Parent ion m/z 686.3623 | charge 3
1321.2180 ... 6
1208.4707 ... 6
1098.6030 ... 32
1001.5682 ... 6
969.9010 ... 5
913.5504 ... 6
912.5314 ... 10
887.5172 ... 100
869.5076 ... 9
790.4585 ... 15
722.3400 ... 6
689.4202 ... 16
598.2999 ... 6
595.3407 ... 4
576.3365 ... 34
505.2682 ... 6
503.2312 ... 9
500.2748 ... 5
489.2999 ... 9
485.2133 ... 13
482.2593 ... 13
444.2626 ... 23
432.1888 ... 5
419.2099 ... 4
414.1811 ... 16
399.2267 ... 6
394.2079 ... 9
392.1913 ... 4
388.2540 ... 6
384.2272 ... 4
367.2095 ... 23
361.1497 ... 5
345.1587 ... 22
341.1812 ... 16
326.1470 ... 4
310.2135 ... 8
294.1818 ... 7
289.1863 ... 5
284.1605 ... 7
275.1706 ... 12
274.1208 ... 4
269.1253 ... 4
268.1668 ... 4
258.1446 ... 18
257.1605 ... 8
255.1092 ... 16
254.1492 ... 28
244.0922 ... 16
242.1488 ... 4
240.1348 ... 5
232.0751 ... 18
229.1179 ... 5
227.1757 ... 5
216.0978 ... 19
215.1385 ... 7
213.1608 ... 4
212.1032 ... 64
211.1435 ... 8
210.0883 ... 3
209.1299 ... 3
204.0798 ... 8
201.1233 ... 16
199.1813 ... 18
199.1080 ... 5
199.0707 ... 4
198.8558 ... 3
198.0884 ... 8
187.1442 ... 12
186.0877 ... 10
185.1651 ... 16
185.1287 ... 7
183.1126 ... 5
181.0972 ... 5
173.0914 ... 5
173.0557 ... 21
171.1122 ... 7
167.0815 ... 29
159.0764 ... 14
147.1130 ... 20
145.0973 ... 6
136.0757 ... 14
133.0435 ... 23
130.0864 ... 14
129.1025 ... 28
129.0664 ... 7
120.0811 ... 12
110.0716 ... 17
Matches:
1. ASLC[Carbamidomethyl]ALGQSAPNPTLSTIQK - 0.99
Modified residues: carbamidomethylation on C4
Elemental formula: C87H149N25O30S
Calculated monoisotopic mass: 2056.0623 Da
Error: +1.4 ppm
Bonds covered: 13 of 19
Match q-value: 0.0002
Protein: NADH dehydrogenase (Quinone) (TPE_0918, S6A890)
Order taken from the database: A1-S2, L3-C4, L6-A10
Explained peaks: 129.1025: y1-H2O, 130.0864: y1-NH3, 133.0435: imm. C(cam), 147.1130: y1, 159.0764: b2, 242.1488: internal ALG, 254.1492: b3-H2O, 257.1605: y2-H2O, 258.1446: y2-NH3, 275.1706: y2, 345.1587: internal LC[Carbamidomethyl]A, 388.2540: y3, 414.1811: b4-H2O, 432.1888: b4, 444.2626: y8++, 485.2133: b5-H2O, 489.2999: y4, 503.2312: b5, 576.3365: y5, 598.2999: b6-H2O, 689.4202: y6, 790.4585: y7, 869.5076: y8-H2O, 887.5172: y8, 1001.5682: y9, 1098.6030: y10

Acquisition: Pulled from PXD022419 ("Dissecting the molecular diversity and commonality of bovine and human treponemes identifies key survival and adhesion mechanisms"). Experimental condition: organism: Treponema pedis; material: cell pellet. Digestion of the proteins employed trypsin. Which instrument? Q Exactive.